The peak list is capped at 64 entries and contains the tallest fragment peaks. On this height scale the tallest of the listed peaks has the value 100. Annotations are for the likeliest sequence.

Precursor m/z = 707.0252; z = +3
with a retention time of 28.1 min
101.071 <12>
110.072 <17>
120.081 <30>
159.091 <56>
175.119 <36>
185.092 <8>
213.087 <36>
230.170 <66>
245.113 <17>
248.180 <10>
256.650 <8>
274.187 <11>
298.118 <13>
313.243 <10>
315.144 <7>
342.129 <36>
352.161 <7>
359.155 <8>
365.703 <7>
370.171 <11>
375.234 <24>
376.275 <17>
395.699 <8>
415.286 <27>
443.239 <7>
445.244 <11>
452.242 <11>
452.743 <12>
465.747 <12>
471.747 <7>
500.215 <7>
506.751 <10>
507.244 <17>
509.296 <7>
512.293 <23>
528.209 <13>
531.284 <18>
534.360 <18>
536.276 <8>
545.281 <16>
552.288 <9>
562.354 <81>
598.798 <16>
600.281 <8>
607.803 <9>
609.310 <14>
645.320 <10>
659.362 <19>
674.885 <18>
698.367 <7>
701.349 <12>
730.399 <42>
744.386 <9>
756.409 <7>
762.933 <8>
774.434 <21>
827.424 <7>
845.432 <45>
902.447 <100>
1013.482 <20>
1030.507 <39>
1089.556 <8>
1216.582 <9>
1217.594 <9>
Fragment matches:
y1	175.119
y2	274.187
y3	375.234
y4	512.293
y4++	256.650
y5	659.362
y6	730.399
y6++	365.703
y7	845.432
y8	902.447
y9	1030.507
y10	1216.582
b3	562.354
b5	774.434
b6++	452.242
b7	1089.556
b7++	545.281
b8++	609.310
y9-NH3	1013.482
y9-H2O++	506.751
y9-NH3++	507.244
y10-NH3++	600.281
b6-H2O++	443.239
b7-H2O++	536.276
a3	534.360
precursor-NH3+++	701.349
PD-CO internal	185.092
PD internal	213.087
WQ internal	315.144
PDE internal	342.129
GK[+229.1629] internal	415.286
PDEW internal	528.209
Imm-Q	101.071
Imm-H	110.072
Imm-F	120.081
Imm-W	159.091
tag ion	230.170
b6++ 13C	452.743
y10 13C	1217.594
Plausible peptides:
* FGK[+229.1629]PDEWQGDAFHTVR, 99%
Modifications: a TMT 6/10/11-plex tag on K3 | Theoretical neutral mass: 2118.0486 Da | Intensity explained: 78% | Bond coverage: 12 of 15 | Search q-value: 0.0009 | Observed mass: 2118.054 Da | Order not fixed by the main ion series: F1-K3, P4-D5

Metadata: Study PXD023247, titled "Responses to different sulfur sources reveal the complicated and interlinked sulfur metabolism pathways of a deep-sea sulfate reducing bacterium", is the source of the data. Source species: Oceanidesulfovibrio marinus. The sample: run type: fraction series; strain: CS1; material: cells. The proteins had been digested by trypsin. For these measurements the instrument was Q Exactive Plus and fragmentation was done by HCD.